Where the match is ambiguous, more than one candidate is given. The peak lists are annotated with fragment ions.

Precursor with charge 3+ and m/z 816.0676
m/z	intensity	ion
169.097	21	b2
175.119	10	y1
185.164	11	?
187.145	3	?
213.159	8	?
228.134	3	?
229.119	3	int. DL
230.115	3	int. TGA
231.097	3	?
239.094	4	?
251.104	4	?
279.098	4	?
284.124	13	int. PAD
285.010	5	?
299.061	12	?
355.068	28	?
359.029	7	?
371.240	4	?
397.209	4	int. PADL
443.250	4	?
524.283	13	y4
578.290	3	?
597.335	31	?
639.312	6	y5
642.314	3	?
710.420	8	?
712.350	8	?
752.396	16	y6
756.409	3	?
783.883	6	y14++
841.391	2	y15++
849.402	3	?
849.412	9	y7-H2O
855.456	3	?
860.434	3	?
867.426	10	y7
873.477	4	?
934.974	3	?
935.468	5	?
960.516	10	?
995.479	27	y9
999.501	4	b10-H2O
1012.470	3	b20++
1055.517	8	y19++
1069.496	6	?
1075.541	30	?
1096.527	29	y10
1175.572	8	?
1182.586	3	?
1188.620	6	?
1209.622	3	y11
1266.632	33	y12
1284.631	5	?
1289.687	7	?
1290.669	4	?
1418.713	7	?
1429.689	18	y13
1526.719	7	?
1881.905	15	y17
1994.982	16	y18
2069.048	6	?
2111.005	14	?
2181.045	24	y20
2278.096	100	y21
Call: PAPADLSIDHYGLTGADLDTTFR
Chance of being right: 99%
Next best: none in contention
PTMs: none
Elemental formula: C108H164N28O37
Precursor mass error: -0.1 ppm
Intensity explained: 58%
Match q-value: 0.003
Neutral mass: 2445.181 Da
Order taken from the database: P1-A2, S7-I8, G15-A16, T21-F22

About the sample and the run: Organism of origin: Pseudomonas aeruginosa BWHPSA046. Experimental condition: strain: PAO1; material: total cell lysate; extract: streptavidin enrichment of desthiobiotin-clicked proteins. The sample was digested using trypsin. The experiment used Q Exactive Plus as its mass spectrometer. Charge deconvolution was applied to those fragments whose charge was readable.